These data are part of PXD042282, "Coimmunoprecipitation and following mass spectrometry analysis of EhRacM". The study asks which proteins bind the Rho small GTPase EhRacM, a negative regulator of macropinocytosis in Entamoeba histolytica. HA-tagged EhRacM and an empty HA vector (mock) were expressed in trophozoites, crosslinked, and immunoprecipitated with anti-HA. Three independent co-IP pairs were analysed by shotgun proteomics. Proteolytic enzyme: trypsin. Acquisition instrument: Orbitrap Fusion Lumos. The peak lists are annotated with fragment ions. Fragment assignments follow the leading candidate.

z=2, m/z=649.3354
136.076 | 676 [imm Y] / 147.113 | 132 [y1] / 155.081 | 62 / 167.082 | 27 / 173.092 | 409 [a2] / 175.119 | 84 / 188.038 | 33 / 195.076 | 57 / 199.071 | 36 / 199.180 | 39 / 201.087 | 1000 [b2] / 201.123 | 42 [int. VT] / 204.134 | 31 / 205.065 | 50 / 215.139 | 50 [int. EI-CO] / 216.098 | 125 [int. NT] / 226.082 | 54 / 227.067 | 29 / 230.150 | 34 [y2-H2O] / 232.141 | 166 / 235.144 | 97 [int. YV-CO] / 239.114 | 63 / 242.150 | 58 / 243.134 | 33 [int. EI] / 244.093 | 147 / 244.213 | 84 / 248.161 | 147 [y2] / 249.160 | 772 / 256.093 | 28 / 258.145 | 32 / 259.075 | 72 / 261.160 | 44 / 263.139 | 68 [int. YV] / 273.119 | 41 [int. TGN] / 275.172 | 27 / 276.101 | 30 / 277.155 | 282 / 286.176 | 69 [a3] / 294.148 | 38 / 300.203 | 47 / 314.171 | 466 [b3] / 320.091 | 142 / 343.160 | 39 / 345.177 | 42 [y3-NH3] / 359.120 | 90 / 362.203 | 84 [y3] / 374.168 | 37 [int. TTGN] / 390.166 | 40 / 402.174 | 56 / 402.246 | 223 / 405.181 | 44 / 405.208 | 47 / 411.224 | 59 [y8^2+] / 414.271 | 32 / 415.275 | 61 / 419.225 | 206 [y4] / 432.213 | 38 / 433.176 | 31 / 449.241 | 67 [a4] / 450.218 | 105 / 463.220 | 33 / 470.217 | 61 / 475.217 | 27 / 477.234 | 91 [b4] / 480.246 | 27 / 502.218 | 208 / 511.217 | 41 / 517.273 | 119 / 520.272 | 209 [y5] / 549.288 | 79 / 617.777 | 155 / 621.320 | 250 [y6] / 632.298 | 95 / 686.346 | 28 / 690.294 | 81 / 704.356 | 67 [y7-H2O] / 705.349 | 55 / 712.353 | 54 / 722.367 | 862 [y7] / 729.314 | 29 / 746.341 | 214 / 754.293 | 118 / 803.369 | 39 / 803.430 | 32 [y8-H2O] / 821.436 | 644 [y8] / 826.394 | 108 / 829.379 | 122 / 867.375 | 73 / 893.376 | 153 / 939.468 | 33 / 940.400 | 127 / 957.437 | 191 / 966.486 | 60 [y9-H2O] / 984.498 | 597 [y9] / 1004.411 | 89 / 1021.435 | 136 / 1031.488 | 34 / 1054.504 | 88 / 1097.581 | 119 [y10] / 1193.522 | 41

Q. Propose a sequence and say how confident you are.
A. AEIYVTTTGNTK 99%
Likely also present: YIQM(ox)NDDGIGR [z=2] - y1 175.119; y2 232.141; b2 277.155; y4 402.246; y5 517.273; y6 632.298; y7 746.341; y8 893.376; y9 1021.435